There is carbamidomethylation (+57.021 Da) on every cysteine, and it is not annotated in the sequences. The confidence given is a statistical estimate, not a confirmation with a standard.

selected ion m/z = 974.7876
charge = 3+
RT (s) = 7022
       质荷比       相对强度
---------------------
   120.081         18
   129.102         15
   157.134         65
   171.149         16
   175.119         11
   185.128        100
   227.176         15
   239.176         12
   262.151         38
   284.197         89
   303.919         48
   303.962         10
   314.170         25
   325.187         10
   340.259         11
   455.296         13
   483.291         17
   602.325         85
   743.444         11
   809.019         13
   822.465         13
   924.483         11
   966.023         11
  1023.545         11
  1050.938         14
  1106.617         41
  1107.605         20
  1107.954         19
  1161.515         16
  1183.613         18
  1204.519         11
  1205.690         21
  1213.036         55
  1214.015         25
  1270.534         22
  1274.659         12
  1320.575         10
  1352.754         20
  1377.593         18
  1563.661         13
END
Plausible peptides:
#1 AIVVDPLNGWMYWTDWEEDPKDSR 0.99
Theoretical neutral mass: 2921.3330 Da; Error: +2.7 ppm; Cleavages seen: 12 of 23; Organism: Mus musculus
Annotation: y1 175.119 | y2 262.151 | y5 602.325 | y9 1161.515 | y11 1377.593 | y12 1563.661 | y16^2+ 1050.938 | y17^2+ 1107.954 | y19^2+ 1213.036 | y20^2+ 1270.534 | b2 185.128 | b3 284.197 | b8 822.465 | y19-NH3^2+ 1204.519 | a2 157.134 | int. VVD 314.170 | int. PLN 325.187

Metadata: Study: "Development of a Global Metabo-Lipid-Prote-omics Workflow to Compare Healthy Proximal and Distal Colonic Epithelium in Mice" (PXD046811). Organism of origin: Mus musculus. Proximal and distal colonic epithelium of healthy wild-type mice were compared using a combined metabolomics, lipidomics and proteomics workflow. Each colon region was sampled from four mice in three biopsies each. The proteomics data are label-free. Recorded for this sample: genotype: wild type; health: healthy. Enzymatic digestion was performed using trypsin. How were the spectra acquired? On Q Exactive HF-X, using HCD.